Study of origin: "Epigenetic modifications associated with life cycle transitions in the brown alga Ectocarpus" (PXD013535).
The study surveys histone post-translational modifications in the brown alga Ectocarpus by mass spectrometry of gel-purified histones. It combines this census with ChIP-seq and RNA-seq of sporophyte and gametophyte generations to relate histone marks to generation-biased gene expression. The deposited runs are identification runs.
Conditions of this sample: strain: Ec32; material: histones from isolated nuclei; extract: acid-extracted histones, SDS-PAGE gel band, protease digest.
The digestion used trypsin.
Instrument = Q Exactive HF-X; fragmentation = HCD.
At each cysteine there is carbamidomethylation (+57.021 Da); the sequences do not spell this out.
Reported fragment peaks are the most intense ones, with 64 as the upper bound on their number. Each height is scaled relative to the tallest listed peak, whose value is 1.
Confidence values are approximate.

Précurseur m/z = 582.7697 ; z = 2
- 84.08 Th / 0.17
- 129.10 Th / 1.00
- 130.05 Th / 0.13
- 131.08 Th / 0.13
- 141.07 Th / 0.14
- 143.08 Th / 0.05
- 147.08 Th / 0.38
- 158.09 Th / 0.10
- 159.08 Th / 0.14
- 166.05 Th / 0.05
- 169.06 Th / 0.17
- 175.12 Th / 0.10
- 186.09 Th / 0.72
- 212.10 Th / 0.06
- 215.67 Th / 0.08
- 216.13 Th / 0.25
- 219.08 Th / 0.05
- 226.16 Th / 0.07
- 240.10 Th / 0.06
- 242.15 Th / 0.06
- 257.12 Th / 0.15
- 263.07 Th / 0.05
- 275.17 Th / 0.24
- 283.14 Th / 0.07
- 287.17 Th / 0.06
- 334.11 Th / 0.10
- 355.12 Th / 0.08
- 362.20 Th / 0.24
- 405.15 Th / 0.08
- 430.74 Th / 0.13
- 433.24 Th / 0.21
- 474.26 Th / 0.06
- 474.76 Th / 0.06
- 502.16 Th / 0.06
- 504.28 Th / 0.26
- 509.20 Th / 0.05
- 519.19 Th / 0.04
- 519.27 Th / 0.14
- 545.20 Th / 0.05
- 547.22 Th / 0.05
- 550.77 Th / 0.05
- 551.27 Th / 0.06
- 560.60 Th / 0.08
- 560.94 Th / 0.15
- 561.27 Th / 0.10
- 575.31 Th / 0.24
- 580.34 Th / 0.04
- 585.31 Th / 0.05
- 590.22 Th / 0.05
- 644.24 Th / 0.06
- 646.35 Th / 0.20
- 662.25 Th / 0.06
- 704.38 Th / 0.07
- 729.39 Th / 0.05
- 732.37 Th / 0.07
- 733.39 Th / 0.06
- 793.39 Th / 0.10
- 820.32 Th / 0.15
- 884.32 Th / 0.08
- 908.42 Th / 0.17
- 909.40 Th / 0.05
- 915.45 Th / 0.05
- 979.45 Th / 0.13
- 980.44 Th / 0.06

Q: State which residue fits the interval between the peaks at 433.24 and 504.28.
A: That is a gap of 71.04, so it matches alanine (A) (residue mass 71.04).

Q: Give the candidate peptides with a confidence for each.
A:
1. ANADM(ox)AAAASKQ - very high

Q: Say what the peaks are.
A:
84.08,imm(K-NH3)
130.05,y1-NH3
131.08,internal AS-CO
141.07,internal AS-H2O
143.08,internal AA
147.08,y1
158.09,a2
159.08,internal AS
169.06,b2-NH3
186.09,b2
216.13,internal SK
219.08,internal M(ox)A
240.10,b3-NH3
257.12,b3
263.07,internal DM(ox)
275.17,y2
287.17,internal ASK
334.11,internal ADM(ox)
355.12,b4-NH3
362.20,y3
405.15,internal ADM(ox)A
433.24,y4
502.16,b5-NH3
504.28,y5
519.19,b5
550.77,precursor-CH4SO^2
551.27,precursor-CH4SO^2 isotope
575.31,y6
590.22,b6
644.24,b7-NH3
646.35,y7
729.39,y8-CH4SO
793.39,y8
908.42,y9
915.45,y10-CH4SO
979.45,y10

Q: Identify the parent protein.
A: Uncharacterized protein (Esi_0148_0073, D8LFF8), residues 63 to 74.